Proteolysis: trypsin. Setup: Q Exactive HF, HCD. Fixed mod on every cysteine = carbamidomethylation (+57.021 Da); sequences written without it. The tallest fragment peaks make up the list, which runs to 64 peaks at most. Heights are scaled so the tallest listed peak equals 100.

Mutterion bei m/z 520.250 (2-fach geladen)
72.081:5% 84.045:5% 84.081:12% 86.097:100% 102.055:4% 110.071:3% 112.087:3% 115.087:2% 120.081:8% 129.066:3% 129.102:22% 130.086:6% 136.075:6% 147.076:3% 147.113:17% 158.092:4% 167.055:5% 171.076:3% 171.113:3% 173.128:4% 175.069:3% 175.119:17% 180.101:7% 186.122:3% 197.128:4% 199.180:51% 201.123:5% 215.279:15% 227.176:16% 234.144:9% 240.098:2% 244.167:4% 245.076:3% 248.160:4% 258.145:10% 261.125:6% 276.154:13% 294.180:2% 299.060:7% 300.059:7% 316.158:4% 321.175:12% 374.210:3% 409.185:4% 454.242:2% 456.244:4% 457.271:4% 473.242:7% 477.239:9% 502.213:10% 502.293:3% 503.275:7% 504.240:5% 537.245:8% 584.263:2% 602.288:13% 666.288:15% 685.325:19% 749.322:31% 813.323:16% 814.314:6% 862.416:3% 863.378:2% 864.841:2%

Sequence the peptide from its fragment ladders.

A precursor at m/z 520.250 with charge 2+ means a neutral mass of 1038.485 Da.

y-ion ladder, read starting at the C-terminus, from H2O plus a proton (19.018):
y1 175.119: +156.101 = R
y3 409.185: +234.066 = a gap that fits M(+15.99) + S (order open)
y4 537.245: +128.060 = Q
y5 666.288: +129.043 = E
y6 813.323: +147.035 = M(+15.99)
The gap from the last y ion to the whole peptide (MH+) is 226.17, which corresponds to perhaps L/I + L/I

In the b series, reading runs from the N-terminus and begins at a proton (1.007):
b2 227.176: +226.169 = perhaps L/I + L/I
b3 374.210: +147.034 = M(+15.99)

Partial sequence: [226.169 Da]M[+15.9949]EQ[234.066 Da]R.

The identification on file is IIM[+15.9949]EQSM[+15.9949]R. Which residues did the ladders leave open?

Gap 226.169 -> II (226.168)
Gap 234.066 -> SM[+15.9949] (234.067)
Calculated mass 1038.484 Da; observed 1038.485 Da.

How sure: high, 99%
Assignments: 84.045: Imm-E-H2O | 86.097: Imm-L/I | 102.055: Imm-E | 112.087: Imm-R-NH3 | 158.092: y1-NH3 | 175.119: y1 | 199.180: a2 | 227.176: b2 | 374.210: b3 | 409.185: y3 | 537.245: y4 | 602.288: y5-CH4SO | 666.288: y5 | 749.322: y6-CH4SO | 813.323: y6